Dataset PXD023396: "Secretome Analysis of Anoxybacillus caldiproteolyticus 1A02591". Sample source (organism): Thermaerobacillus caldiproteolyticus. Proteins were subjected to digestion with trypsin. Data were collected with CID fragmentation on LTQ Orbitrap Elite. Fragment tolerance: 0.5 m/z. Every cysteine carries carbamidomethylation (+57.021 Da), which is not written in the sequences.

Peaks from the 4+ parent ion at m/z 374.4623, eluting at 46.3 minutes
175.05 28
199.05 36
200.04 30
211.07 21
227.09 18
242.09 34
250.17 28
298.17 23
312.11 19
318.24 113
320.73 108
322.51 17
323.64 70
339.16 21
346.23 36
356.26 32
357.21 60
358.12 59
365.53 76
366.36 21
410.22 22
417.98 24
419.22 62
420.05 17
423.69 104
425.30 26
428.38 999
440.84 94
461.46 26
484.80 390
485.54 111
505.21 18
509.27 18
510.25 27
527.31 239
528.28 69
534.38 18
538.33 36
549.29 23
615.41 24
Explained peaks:
320.73 → b6++
423.69 → y12+++
428.38 → b4 or y8++
484.80 → y9++
527.31 → b5
528.28 → b5 isotope
Best candidate: LISNVIDAAHKEGK
Confidence in the match: 90%
Modified residues: none | Monoisotopic mass: 1493.8202 Da | Bonds covered: 3 of 13 | From protein: Phosphoenolpyruvate-protein phosphotransferase (HNR31_000980, A0A7W0BY37) | Species: Thermaerobacillus caldiproteolyticus | Measured neutral mass: 1493.820 Da